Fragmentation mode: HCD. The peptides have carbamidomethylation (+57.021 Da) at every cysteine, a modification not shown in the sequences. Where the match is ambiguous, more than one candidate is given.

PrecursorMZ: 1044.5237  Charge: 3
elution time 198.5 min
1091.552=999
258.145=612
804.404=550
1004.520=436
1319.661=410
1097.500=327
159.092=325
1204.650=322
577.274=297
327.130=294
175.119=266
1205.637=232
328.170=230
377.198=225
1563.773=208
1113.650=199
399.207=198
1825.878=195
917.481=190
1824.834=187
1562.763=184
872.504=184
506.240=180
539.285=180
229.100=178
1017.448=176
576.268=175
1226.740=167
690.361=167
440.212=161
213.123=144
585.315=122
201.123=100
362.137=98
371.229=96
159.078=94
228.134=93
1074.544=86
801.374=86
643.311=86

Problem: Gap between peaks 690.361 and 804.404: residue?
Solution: That is a gap of 114.043, so it matches asparagine (N) (residue mass 114.043).

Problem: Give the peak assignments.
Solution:
b2 159.078
W immonium 159.092
y1 175.119
internal-IS 201.123
internal-LN 228.134
internal-PM 229.100
b3 258.145
internal-PND 327.130
internal-PMV 328.170
b4 371.229
y3 377.198
internal-PMVA 399.207
internal-PNDL 440.212
y4 506.240
internal-PNDLV 539.285
y5 577.274
y6 690.361
y7 804.404
y8 917.481
y9 1004.520
y10 1091.552
y12 1319.661
y14 1562.763
y14 13C 1563.773

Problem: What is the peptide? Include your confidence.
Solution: SAVLPMVAPNDLVFDGWDISSLNLAEAMR, 99%

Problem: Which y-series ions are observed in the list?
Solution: y1, y3, y4, y5, y6, y7, y8, y9, y10, y12 and y14.

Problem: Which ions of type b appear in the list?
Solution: b2, b3 and b4.

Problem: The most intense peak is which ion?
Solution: m/z 1091.552 is identified as y10, representing the last 10 residues (SSLNLAEAMR), charge 1+.